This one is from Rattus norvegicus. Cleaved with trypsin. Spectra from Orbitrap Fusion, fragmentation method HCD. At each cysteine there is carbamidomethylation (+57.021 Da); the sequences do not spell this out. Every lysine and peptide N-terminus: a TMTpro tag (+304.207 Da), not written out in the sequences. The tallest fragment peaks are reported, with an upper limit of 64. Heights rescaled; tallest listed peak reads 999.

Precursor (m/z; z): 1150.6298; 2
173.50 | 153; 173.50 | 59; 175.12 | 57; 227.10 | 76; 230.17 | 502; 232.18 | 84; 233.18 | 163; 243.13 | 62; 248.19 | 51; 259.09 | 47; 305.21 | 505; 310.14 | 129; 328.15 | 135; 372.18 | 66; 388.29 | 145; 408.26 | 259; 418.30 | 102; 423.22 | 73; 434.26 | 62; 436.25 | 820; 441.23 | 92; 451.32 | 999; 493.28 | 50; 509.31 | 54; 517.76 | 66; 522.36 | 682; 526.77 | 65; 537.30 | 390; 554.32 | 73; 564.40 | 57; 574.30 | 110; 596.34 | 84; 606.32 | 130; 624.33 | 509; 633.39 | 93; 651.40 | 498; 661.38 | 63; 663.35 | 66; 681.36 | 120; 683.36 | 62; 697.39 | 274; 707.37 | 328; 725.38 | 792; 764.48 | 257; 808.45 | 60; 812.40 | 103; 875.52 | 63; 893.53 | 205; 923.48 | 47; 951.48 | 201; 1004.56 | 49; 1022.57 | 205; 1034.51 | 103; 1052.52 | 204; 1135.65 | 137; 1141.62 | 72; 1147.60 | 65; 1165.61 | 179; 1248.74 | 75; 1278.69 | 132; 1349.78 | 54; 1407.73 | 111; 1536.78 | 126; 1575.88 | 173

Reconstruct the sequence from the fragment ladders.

Precursor m/z 1150.6298 at 2+ works out to 2299.245 Da neutral mass.

y series, read from the C-terminus, beginning at water plus a proton (19.018):
y1 451.32: +432.30 = K(+304.21)
y2 522.36: +71.04 = A
y3 651.40: +129.04 = E
y4 764.48: +113.08 = L/I
y5 893.53: +129.05 = E
y6 1022.57: +129.04 = E
y7 1135.65: +113.08 = L/I
y8 1248.74: +113.09 = L/I
y9 1349.78: +101.04 = T
y11 1575.88: +226.10 = a gap that could be E + P
Last y -> MH+ (whole peptide): 724.37 = an open gap

For the b series, read from the N-terminus and start from a proton (1.007):
b1 436.25: +435.24 = M with the terminal +304.21
b2 537.30: +101.05 = T
b3 624.33: +87.03 = S
b4 725.38: +101.05 = T
b6 951.48: +226.10 = a gap that could be E + P
b7 1052.52: +101.04 = T
b8 1165.61: +113.09 = L/I
b9 1278.69: +113.08 = L/I
b10 1407.73: +129.04 = E
b11 1536.78: +129.05 = E

Putting the steps together: MTST[226.10]TLLEELEAK. This is not a full sequence. I and L are not distinguished.

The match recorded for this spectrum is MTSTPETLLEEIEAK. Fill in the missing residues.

PE accounts for the 226.10 gap (calc. 226.095).
Total: 2299.248 Da calculated, 2299.245 Da from the precursor.

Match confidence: very strong
Ion assignments: y1 (451.32), y2 (522.36), y3 (651.40), y4 (764.48), y5 (893.53), y6 (1022.57), y7 (1135.65), y8 (1248.74), y9 (1349.78), y11 (1575.88), b1 (436.25), b2 (537.30), b3 (624.33), b4 (725.38), b6 (951.48), b7 (1052.52), b8 (1165.61), b9 (1278.69), b10 (1407.73), b11 (1536.78), y3-H2O (633.39), y5-H2O (875.52), y6-H2O (1004.56), b3-H2O (606.32), b4-H2O (707.37), b7-H2O (1034.51), b8-H2O (1147.60), a1 (408.26), a2 (509.31), a3 (596.34), a4 (697.39), a6 (923.48), p-H2O++ (1141.62), int(PE) (227.10), int(LE) (243.13), int(EE) (259.09), int(TPE-H2O) (310.14), int(TPE) (328.15), int(LEE) (372.18), int(PETL) (441.23), int(PETLL) (554.32), int(PETLLE) (683.36), intact tag (305.21)